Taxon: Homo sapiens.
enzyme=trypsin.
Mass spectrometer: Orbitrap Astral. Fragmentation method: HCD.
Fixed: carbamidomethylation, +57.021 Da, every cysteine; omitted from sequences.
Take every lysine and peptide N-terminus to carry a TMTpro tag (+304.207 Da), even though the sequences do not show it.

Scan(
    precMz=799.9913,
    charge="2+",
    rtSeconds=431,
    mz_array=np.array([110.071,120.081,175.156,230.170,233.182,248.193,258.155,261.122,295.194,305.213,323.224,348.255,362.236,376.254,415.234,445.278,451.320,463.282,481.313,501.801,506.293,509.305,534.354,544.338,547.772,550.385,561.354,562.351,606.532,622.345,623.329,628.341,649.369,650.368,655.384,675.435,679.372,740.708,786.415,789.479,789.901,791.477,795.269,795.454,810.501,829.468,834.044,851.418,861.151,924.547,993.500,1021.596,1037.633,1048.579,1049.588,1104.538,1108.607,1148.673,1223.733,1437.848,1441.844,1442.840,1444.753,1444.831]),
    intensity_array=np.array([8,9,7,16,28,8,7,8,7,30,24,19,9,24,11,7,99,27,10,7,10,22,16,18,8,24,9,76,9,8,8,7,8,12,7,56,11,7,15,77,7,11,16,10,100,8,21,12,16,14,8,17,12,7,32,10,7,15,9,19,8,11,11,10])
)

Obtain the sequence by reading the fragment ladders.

The 2+ precursor at m/z 799.9913 corresponds to a neutral mass of 1597.968 Da.

Here is the y series, read from the C-terminus and starting from water plus a proton (19.018):
y1 451.320: +432.302 = K(+304.21)
y2 550.385: +99.065 = V
y4 810.501: +260.116 = maybe L/I + M(+15.99), or P + Y; order not shown
y5 924.547: +114.046 = N
y6 1037.633: +113.086 = L/I
y8 1223.733: +186.100 = maybe S + V; order not shown
Intact peptide (MH+) less the final y ion: 375.24 = A with the terminal +304.21

b ladder (N-terminus first), start = proton (1.007):
b1 376.254: +375.247 = A with the terminal +304.21
b2 463.282: +87.028 = S
b3 562.351: +99.069 = V
b4 675.435: +113.084 = L/I
b5 789.479: +114.044 = N
b7 1049.588: +260.109 = maybe L/I + M(+15.99), or P + Y; order not shown
b8 1148.673: +99.085 = V
End of the b ladder to MH+ - H2O: 432.29 = K(+304.21)

Partial sequence: ASVLN[260.109]VK. I and L are not distinguished.

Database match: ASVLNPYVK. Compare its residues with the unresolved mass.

260.109 = PY (calculated 260.116)
Whole peptide: calculated 1597.969 Da, measured 1597.968.

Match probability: 99%
What each peak is: 810.50 (y4), 451.32 (y1), 789.48 (b5), 562.35 (b3), 675.44 (b4), 1049.59 (b7), 305.21 (intact tag), 463.28 (b2), 376.25 (b1), 550.39 (y2), 348.26 (a1), 544.34 (b3-H2O), 1021.60 (a7), 534.35 (a3), 1148.67 (b8), 924.55 (y5), 1037.63 (y6), 791.48 (p-NH3++), 1223.73 (y8), 261.12 (int(PY)), 445.28 (b2-H2O)